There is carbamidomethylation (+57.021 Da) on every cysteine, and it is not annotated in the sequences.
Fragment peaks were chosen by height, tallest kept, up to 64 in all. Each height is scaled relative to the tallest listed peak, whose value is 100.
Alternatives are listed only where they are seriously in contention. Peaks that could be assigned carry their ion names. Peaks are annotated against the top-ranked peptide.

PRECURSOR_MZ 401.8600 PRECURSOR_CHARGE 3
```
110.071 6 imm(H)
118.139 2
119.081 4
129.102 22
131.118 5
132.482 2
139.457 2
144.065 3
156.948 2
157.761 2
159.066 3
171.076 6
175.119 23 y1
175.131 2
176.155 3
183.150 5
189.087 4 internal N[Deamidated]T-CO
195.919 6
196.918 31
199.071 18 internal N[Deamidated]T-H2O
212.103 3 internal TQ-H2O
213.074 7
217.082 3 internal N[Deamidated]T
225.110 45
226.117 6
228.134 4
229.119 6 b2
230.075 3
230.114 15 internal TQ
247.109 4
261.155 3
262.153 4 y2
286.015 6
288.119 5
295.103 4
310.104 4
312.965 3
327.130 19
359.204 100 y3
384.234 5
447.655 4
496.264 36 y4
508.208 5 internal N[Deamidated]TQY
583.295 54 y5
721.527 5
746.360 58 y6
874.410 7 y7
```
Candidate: IN[Deamidated]TQYSHPSR
Posterior probability: 85%
Modifications: deamidation on N2; Chemical formula: C51H78N16O18; Precursor mass error: -8.2 ppm; Explained intensity: 60%; Protein's organism: Homo sapiens; Order not shown by the fragments: I1-N2

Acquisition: Species sampled: Homo sapiens. The proteins underwent trypsin digestion. The experiment used HCD for fragmentation.